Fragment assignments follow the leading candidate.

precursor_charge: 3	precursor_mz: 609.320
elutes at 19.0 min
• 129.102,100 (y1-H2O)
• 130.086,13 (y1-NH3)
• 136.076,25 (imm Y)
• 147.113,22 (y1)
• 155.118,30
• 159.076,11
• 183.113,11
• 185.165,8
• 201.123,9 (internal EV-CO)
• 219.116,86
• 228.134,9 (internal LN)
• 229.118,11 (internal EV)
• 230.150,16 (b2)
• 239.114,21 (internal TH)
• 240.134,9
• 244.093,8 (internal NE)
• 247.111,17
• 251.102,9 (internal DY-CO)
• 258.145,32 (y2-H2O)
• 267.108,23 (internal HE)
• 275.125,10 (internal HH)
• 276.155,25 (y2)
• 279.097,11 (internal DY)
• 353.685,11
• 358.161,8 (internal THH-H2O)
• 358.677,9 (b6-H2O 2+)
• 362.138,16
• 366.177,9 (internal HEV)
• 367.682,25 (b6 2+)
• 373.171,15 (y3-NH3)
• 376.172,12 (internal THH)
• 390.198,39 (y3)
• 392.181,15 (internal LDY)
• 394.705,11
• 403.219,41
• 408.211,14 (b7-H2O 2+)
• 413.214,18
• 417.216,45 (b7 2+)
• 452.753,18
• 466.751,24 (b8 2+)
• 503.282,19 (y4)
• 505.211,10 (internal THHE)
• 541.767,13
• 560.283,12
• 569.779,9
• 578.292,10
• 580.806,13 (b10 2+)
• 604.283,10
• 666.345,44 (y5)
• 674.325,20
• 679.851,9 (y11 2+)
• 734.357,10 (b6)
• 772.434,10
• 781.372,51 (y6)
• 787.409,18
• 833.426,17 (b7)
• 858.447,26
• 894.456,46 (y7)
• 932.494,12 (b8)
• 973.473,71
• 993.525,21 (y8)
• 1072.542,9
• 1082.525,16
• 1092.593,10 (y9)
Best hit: TKTHHEVVLDYLNEK, probability 0.99
Mods: none; Elemental formula: C81H128N22O26; Theoretical neutral mass: 1824.9370 Da; Share of listed intensity explained: 62%; From protein: thioredoxin-dependent peroxiredoxin (bcp, B6EJT4); Precursor neutral mass: 1824.938 Da
Probably mixed in: M[Oxidation]VDALNFHEK [z=2] - 247.11 = b2 | 362.14 = b3 | 413.21 = y3 | 560.28 = y4 | 674.33 = y5 | 787.41 = y6 | 858.45 = y7 | 973.47 = y8 | 1072.54 = y9

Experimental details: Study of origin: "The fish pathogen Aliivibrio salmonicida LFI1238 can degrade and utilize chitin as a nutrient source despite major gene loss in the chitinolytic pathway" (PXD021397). This one is from Aliivibrio salmonicida LFI1238. Sample details: strain: LFI1238; medium: minimal medium with 1% beta-chitin as sole carbon source; time: mid-exponential phase. Digestion of the proteins employed trypsin. The instrument was Q Exactive, and the fragmentation method was HCD.